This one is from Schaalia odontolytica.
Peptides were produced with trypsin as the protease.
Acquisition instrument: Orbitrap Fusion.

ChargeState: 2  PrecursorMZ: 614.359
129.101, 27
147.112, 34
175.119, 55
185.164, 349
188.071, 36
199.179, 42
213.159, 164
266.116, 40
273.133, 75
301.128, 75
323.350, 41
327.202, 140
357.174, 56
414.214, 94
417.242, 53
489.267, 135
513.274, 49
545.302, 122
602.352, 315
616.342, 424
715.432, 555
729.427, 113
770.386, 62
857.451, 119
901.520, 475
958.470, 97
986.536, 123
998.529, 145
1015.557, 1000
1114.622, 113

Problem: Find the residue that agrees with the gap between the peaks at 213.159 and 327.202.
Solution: Observed difference: 114.043. Matching residue: asparagine (N). Residue mass: 114.043.

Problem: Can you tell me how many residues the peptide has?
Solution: Length: 10 residues.

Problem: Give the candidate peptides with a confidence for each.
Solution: IVNWLIDQVK
Chance of being right: 0.99
Other contenders: none in contention

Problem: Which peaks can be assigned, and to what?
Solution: y1 (147.112), y4 (489.267), y5 (602.352), y6 (715.432), y7 (901.520), y8 (1015.557), y9 (1114.622), b2 (213.159), b3 (327.202), b4 (513.274), y1-H2O (129.101), y8-NH3 (998.529), a2 (185.164), int. NW-CO (273.133), int. NW (301.128), int. IDQ (357.174), int. NWL (414.214)

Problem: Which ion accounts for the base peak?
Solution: m/z 1015.557 corresponds to y8, i.e. the last 8 residues (NWLIDQVK), charge 1+.

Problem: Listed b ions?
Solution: b2, b3 and b4.

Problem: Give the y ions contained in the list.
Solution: y1, y4, y5, y6, y7, y8 and y9.

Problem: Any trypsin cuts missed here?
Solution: It has none.